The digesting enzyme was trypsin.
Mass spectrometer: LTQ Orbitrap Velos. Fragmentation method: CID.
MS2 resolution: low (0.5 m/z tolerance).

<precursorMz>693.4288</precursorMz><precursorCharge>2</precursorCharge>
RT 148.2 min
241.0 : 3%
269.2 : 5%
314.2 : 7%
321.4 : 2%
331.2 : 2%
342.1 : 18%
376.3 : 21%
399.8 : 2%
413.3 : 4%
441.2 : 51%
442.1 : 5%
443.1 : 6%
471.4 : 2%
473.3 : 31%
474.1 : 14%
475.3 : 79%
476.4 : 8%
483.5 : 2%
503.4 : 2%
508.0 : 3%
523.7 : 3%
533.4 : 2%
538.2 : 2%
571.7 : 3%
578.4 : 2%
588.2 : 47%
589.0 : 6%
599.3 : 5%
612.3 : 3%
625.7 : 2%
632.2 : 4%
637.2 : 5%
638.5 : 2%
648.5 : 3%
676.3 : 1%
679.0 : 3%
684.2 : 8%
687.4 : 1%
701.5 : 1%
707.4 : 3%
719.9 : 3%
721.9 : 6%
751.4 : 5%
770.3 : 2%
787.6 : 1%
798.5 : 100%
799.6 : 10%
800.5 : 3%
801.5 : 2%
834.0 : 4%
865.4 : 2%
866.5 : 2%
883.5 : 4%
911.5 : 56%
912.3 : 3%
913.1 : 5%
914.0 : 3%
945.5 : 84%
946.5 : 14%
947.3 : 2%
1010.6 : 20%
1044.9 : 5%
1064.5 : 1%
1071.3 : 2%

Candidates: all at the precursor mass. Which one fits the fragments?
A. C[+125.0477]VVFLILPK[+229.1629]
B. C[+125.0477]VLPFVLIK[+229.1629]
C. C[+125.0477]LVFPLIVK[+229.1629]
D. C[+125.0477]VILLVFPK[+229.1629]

Option C, C[+125.0477]LVFPLIVK[+229.1629]. How many b and y ions match? 6 for A, 7 for B, 13 for C and 7 for D.

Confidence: high, 99%
Fragment assignments:
376.3 y1
475.3 y2
798.5 y5
945.5 y6
473.3 y6 2+
1044.9 y7
342.1 b2
441.2 b3
911.5 b7
1010.6 b8
314.2 a2
413.3 a3
883.5 a7
588.2 b4 or y3
442.1 b3 isotope
476.4 y2 isotope
799.6 y5 isotope
912.3 b7 isotope
946.5 y6 isotope